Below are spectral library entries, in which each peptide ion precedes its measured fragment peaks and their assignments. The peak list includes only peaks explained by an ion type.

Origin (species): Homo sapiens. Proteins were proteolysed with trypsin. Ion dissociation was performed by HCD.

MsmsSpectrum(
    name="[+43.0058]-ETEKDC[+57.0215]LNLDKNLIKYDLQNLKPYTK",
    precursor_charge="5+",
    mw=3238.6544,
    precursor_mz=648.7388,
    peakList=[
    (129.10, 100, "y(1)-H2O"),
    (130.09, 13, "y(1)-NH3"),
    (136.08, 13, "immonium Y"),
    (145.06, 21, "a(1)"),
    (147.11, 21, "y(1)"),
    (173.06, 32, "b(1)"),
    (248.16, 19, "y(2)"),
    (362.17, 7, "int PYT"),
    (411.22, 8, "y(3)"),
    (471.25, 8, "int NLDK"),
    (490.26, 9, "y(4)-H2O"),
    (508.28, 73, "y(4)"),
    (552.82, 9, "y(9)^2+"),
    (610.34, 10, "y(10)^2+"),
    (636.37, 17, "y(5)"),
    (660.38, 8, "y(16)^3+"),
    (691.87, 10, "y(11)^2+"),
    (698.73, 13, "y(17)^3+"),
    (736.42, 8, "y(18)^3+"),
    (755.92, 22, "y(12)^2+"),
    (774.43, 10, "y(19)^3+"),
    (806.30, 11, "b(6)"),
    (812.46, 13, "y(13)^2+"),
    (863.50, 15, "y(7)"),
    (926.02, 9, "y(15)^2+"),
    (1095.60, 11, "y(18)-NH3^2+"),
    (1104.64, 8, "y(9)")
]
)
ID confidence: high

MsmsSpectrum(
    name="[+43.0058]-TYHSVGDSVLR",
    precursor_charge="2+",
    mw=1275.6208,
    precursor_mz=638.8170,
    peakList=[
    (136.08, 32, "immonium Y"),
    (158.09, 5, "y(1)-NH3"),
    (175.12, 37, "y(1)"),
    (225.10, 10, "int HS"),
    (271.18, 5, "y(2)-NH3"),
    (273.13, 7, "int YH-CO"),
    (301.13, 11, "int YH"),
    (417.19, 7, "a(3)"),
    (445.18, 11, "b(3)"),
    (474.30, 26, "y(4)"),
    (476.25, 24, "y(9)-H2O^2+"),
    (485.26, 29, "y(9)^2+"),
    (514.20, 4, "b(4)-H2O"),
    (532.21, 5, "b(4)"),
    (557.79, 4, "y(10)-H2O^2+"),
    (566.79, 5, "y(10)^2+"),
    (646.35, 29, "y(6)"),
    (745.42, 35, "y(7)"),
    (814.44, 7, "y(8)-H2O"),
    (832.45, 100, "y(8)"),
    (951.50, 4, "y(9)-H2O"),
    (969.51, 22, "y(9)")
]
)
ID confidence: high

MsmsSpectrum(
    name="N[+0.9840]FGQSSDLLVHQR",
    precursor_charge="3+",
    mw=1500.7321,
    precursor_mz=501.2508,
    peakList=[
    (101.07, 3, "immonium Q"),
    (110.07, 6, "immonium H"),
    (120.08, 38, "immonium F"),
    (175.12, 7, "y(1)"),
    (186.09, 10, "int GQ"),
    (220.62, 2, "y(3)^2+"),
    (235.11, 100, "a(2)"),
    (263.10, 18, "b(2)"),
    (273.12, 3, "int GQS"),
    (290.10, 3, "int SSD"),
    (302.11, 3, "b(3)-H2O"),
    (303.18, 12, "y(2)"),
    (320.13, 2, "b(3)"),
    (383.24, 2, "y(6)^2+"),
    (403.18, 2, "int SSDL"),
    (440.24, 35, "y(3)"),
    (440.75, 3, "y(7)^2+"),
    (484.27, 9, "y(8)^2+"),
    (527.79, 25, "y(9)^2+"),
    (539.31, 32, "y(4)"),
    (582.81, 7, "y(10)-H2O^2+"),
    (583.30, 9, "y(10)-NH3^2+"),
    (591.82, 2, "y(10)^2+"),
    (611.32, 6, "y(11)-H2O^2+"),
    (611.81, 9, "y(11)-NH3^2+"),
    (620.33, 34, "y(11)^2+"),
    (652.39, 21, "y(5)"),
    (765.47, 9, "y(6)"),
    (880.50, 8, "y(7)"),
    (967.53, 9, "y(8)"),
    (1054.56, 15, "y(9)")
]
)
ID confidence: high